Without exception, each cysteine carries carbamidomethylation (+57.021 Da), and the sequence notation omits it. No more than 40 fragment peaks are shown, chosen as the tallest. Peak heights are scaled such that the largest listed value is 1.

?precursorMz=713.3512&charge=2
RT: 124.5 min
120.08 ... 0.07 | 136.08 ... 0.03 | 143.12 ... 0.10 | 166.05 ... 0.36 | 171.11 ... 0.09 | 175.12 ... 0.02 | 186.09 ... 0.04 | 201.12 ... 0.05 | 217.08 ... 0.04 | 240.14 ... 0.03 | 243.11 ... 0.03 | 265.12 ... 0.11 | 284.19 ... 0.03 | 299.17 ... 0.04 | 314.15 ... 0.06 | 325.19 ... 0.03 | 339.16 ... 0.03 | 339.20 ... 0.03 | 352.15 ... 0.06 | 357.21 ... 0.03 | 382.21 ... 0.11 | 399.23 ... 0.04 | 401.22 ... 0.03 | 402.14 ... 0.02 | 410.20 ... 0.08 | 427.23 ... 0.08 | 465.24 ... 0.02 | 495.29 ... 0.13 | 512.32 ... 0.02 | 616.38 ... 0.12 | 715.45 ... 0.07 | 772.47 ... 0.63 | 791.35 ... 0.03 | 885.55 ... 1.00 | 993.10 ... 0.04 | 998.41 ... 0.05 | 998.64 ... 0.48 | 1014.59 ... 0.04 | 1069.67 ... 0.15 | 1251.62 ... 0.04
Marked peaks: 166.05: y1; 265.12: y2; 352.15: y3; 171.11: b2; 284.19: b3; 201.12: y2-CH4SO; 143.12: a2; 120.08: imm(F)
First choice: GILDTEQFGLSVM(ox), 0.99
Formula: C62H100N14O22S | Matched intensity: 19% | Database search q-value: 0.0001 | Precursor neutral mass: 1424.688 Da | Specificity: one end was not made by the enzyme | Order not fixed by the main ion series: G1-I2, D4-L10

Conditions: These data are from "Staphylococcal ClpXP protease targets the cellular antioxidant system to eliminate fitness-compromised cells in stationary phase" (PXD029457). Organism(s): Staphylococcus aureus. The protein sample was treated with trypsin for digestion. MS used: Orbitrap Fusion Lumos.